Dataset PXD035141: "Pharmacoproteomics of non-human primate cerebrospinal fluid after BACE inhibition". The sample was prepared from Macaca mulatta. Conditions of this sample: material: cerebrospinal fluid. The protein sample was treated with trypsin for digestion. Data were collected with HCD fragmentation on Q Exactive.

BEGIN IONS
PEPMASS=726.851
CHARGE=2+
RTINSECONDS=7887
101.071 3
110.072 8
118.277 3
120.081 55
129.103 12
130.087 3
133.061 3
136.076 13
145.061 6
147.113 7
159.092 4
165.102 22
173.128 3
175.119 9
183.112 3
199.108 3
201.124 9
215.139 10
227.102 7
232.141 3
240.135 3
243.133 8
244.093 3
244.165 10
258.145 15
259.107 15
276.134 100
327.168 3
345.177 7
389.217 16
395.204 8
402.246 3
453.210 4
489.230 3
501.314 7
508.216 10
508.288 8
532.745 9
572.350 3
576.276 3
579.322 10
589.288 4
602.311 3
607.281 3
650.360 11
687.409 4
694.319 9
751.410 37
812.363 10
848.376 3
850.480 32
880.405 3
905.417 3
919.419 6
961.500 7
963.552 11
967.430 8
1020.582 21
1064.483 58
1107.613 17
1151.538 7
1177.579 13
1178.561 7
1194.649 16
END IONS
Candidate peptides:
#1 FQLPSWSVC[Carbamidomethyl]GGSK (confidence 0.99)
Modified residues: carbamidomethylation on C9
Molecular formula: C65H97N17O19S
Calculated monoisotopic mass: 1451.6867 Da
Matched intensity: 44%
Backbone bonds with an ion: 8 of 12
Measured neutral mass: 1451.687 Da
Peak annotations:
276.134	b2
1064.483	y10
120.081	Imm-F
389.217	b3
259.107	b2-17
129.103	y1-18
508.216	y5
532.745	y10^2+
694.319	y7
967.430	y9
147.113	y1
159.092	Imm-W
589.288	y11^2+
607.281	y6
880.405	y8
101.071	Imm-Q
130.087	y1-17
Probably mixed in: SGLSSGLVTAALYGR (2+, m/z 726.40): b2 145.061, y1 175.119, y2 232.141, b3 258.145, b4 345.177, y3 395.204, b6 489.230, y4 508.288, y5 579.322, b7 602.311, y6 650.360, y7 751.410, y8 850.480, y10 1020.582, y11 1107.613, y12 1194.649